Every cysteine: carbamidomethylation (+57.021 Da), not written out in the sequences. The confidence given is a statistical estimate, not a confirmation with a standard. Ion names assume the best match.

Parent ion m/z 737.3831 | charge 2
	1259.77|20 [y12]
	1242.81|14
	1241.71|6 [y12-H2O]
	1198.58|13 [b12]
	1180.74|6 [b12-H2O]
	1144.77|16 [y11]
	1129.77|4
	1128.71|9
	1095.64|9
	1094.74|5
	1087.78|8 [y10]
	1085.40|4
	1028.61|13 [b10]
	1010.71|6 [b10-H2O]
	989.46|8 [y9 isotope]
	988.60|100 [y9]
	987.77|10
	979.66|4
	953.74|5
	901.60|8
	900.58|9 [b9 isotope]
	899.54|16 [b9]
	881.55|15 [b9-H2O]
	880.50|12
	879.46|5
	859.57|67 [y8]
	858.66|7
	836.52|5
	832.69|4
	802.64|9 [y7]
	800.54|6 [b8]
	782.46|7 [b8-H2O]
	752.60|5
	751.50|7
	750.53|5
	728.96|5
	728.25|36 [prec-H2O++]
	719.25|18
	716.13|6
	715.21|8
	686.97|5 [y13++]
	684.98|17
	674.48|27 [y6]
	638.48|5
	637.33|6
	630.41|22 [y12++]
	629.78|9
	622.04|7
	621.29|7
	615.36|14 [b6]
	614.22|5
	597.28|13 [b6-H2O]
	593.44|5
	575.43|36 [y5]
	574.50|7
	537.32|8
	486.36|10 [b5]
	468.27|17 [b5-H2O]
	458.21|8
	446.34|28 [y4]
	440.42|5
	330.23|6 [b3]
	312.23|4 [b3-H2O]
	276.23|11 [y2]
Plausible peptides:
- TLDGVEGQVQ(+0.98)GITR | confident
PTMs: deamidation on Q10
Formula: C61H104N18O24
Precursor mass error: +3.1 ppm
Bonds covered: 11 of 13
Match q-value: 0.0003
Protein match: UPF0478 protein SAV1739 (SAV1739, Q99TC5)
Residues: 40-53
Taxon: Staphylococcus aureus
Neutral mass: 1472.752 Da
Stretches of unproven order: G11-I12, T13-R14

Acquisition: Sample: Staphylococcus aureus subsp. aureus str. Newman. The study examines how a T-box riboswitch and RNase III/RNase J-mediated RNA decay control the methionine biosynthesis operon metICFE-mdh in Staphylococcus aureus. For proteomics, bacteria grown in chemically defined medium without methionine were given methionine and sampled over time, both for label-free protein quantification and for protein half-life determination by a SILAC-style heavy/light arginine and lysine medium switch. Recorded for this sample: strain: Newman; material: cells; medium: chemically defined medium without methionine; treatment: methionine addition after methionine deprivation; dose: 10 mM methionine; time: 240 min after methionine addition; method: Orbitrap Elite, label-free. Enzyme used for proteolysis: trypsin. MS2 fragmentation method: CID. Fragment masses are of low resolution, good to about 0.5 m/z.